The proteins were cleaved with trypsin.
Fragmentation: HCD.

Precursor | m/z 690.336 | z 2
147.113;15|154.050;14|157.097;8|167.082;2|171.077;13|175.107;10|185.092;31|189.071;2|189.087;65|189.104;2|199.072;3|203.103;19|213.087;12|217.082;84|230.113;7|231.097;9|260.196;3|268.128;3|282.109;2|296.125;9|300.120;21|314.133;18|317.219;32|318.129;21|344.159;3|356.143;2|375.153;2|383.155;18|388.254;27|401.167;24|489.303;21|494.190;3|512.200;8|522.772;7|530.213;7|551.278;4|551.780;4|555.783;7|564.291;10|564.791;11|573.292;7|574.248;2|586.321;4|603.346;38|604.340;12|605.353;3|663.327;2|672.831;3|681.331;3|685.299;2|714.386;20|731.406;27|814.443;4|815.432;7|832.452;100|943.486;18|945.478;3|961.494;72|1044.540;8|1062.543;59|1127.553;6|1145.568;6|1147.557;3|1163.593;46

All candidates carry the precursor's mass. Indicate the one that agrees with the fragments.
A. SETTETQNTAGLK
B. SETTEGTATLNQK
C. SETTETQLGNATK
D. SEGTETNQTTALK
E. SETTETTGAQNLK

A, namely SETTETQNTAGLK. Matches (b and y ions) = 13 for A, 8 for B, 9 for C, 5 for D and 9 for E.

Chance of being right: 0.99
Annotation:
y1: 147.113
y2: 260.196
y3: 317.219
y4: 388.254
y5: 489.303
y6: 603.346
y7: 731.406
y8: 832.452
y9: 961.494
y10: 1062.543
y11: 1163.593
b2: 217.082
b3: 318.129
y6-NH3: 586.321
y8-H2O: 814.443
y8-NH3: 815.432
y9-H2O: 943.486
y10-H2O: 1044.540
y10-H2O^2+: 522.772
y11-H2O^2+: 573.292
b2-H2O: 199.072
b3-H2O: 300.120
b4-H2O: 401.167
b5-H2O: 530.213
a2: 189.087
precursor-H2O^2+: 681.331
internal TT-CO: 175.107
internal TT-H2O: 185.092
internal TT: 203.103
internal ET-H2O: 213.087
internal TQ: 230.113
internal ET: 231.097
internal TQN: 344.159